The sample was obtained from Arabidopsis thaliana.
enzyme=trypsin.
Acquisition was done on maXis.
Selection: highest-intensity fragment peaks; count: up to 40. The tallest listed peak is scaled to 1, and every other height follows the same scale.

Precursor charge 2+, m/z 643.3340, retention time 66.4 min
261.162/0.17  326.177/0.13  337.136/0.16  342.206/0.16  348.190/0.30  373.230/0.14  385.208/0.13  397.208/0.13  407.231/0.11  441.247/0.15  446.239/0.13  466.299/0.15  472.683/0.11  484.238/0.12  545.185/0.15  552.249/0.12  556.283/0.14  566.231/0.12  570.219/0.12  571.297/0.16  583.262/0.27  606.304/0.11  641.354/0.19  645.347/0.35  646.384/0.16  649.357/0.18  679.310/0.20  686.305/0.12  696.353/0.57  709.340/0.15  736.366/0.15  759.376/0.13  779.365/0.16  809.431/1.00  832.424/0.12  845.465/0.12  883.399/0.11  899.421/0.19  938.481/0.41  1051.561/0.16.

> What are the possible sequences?
SFLEILNMYR
Match confidence: secure, 99%

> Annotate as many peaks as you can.
m/z 583.26: y4
m/z 696.35: y5
m/z 809.43: y6
m/z 938.48: y7
m/z 1051.56: y8
m/z 348.19: b3
m/z 566.23: y4-NH3
m/z 679.31: y5-NH3

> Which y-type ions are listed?
y4, y5, y6, y7 and y8.

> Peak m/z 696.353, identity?
That's y5 at m/z 696.353, in other words the last 5 residues (LNMYR), charge 1+.

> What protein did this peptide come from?
Paired amphipathic helix protein Sin3-like 2 (SNL2, Q9LFQ3), residues 157 to 166 (other genes whose proteins hold it: 9).